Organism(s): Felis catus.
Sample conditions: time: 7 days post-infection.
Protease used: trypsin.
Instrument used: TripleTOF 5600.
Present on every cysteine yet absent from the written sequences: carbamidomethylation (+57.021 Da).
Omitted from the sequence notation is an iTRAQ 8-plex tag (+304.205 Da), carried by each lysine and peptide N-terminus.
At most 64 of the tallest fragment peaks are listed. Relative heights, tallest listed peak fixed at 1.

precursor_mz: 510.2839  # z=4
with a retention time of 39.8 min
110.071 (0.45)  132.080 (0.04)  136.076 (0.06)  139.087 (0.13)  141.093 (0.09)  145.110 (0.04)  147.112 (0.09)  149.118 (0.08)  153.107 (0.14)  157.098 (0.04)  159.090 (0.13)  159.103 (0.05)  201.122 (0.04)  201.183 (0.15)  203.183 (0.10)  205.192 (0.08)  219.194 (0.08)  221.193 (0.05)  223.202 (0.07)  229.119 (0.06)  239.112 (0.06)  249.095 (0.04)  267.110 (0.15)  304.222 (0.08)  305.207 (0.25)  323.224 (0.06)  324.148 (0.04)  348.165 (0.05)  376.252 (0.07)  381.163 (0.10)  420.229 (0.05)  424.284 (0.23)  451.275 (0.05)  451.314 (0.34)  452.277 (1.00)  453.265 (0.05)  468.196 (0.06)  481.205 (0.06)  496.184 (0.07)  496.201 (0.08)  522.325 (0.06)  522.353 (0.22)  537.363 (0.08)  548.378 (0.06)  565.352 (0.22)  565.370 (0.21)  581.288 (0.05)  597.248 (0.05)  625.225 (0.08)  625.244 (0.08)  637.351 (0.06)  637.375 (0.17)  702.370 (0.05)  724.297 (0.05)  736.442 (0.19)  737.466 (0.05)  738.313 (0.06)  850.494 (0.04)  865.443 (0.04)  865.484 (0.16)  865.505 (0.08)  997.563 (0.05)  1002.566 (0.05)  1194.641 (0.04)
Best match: FIIDGWHEVDAK
Probability correct: 99%
PTMs: only the fixed ones
Chemical formula: C81[13C]14H144N22[15N]2O25
Calculated monoisotopic mass: 2037.1145 Da
Precursor mass error: -3.9 ppm
Intensity explained: 47%
Bonds covered: 8 of 11
From protein: 3-hydroxyacyl-CoA dehydrogenase (HADH, A0ABI7YAW0)
Residues: 278-289
Species: Felis catus
Observed mass: 2037.106 Da
Identified fragments:
b1	452.277
imm. H	110.071
y1	451.314
a1	424.284
y2	522.353
b2	565.352
y4	736.442
y3	637.375
y5	865.484
imm. W	159.090
internal GWH	381.163
a2	537.363
b5	850.494